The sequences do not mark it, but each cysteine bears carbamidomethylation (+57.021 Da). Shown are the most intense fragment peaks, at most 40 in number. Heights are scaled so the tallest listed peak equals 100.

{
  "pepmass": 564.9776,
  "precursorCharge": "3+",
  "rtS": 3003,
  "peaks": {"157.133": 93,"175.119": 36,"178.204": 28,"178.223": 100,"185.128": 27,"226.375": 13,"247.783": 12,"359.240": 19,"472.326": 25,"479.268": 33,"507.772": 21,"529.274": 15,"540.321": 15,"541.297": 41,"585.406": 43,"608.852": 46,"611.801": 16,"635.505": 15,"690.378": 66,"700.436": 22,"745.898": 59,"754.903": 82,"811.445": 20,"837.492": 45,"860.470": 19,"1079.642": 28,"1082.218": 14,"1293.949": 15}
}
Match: ALEYHK(gg)HDLLLAR (confidence 99%)
PTMs: a diglycine remnant of ubiquitin on K6
Share of listed intensity explained: 69%
Protein: G-protein-signaling modulator 1 (GPSM1, Q86YR5)
Position in protein: 85-97
Stretches of unproven order: L11-A12
What each peak is: 157.133 is a2 | 754.903 is y11++ | 690.378 is y10++ | 745.898 is y11-H2O++ | 608.852 is y9++ | 837.492 is y7 | 585.406 is y5 | 541.297 is y12+++ | 175.119 is y1 | 1079.642 is y8 | 185.128 is b2 | 472.326 is y4 | 700.436 is y6 | 811.445 is y12++ | 359.240 is y3 | 540.321 is y8++

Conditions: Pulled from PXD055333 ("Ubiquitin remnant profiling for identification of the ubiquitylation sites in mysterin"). The sample derives from Homo sapiens. Conditions of this sample: strain: HEK293T; material: cells; genotype: mysterin RING finger mutant (H4014N) overexpression; extract: K-ε-GG ubiquitin remnant peptide enrichment. Digestion protease: trypsin. Instrument and fragmentation method: Orbitrap Fusion Lumos, HCD.